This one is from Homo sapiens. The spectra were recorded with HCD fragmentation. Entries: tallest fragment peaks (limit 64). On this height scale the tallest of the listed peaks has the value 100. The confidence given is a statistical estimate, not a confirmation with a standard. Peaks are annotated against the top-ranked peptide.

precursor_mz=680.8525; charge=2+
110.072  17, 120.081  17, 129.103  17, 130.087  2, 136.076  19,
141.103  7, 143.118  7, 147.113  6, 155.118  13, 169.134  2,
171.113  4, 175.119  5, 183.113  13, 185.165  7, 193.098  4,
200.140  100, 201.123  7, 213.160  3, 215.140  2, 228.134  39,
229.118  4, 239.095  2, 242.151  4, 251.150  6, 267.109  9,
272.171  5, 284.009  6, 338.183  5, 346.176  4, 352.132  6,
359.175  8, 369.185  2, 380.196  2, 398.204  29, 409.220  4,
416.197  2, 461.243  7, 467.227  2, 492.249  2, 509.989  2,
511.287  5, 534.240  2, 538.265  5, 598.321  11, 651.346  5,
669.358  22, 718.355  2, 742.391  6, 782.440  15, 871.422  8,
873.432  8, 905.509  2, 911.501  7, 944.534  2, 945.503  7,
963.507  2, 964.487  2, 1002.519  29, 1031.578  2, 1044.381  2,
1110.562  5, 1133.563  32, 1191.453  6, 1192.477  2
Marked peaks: 398.204 is y3 +HEL | 511.287 is y4 +L | 598.321 is y5 +S | 669.358 is y6 +A | 782.440 is y7 +I | 945.503 is y8 +Y | 1002.519 is y9 +G | 1133.563 is y10 +M | 228.134 is b2 +NI | 359.175 is b3 +M | 416.197 is b4 +G | 380.196 is y3-H2O | 651.346 is y6-H2O | 200.140 is a2 | 183.113 is internal SL-H2O | 201.123 is internal SL | 251.150 is internal LH | 267.109 is internal HE | 338.183 is internal SLH | 352.132 is internal MGY | 409.220 is internal ASLH | 467.227 is internal SLHE | 110.072 is Imm-H | 136.076 is Imm-Y
Proposed peptides:
1. NIMGYIASLHEL [0.99]
Modified residues: none | Formula: C61H97N15O18S | Monoisotopic mass: 1359.6857 Da | Precursor mass error: +3.5 ppm | Intensity explained: 67% | Source protein: Alsin (ALS2, Q96Q42) | Protein positions: 687-698 | Organism: Homo sapiens | Order taken from the database: N1-I2, H10-L12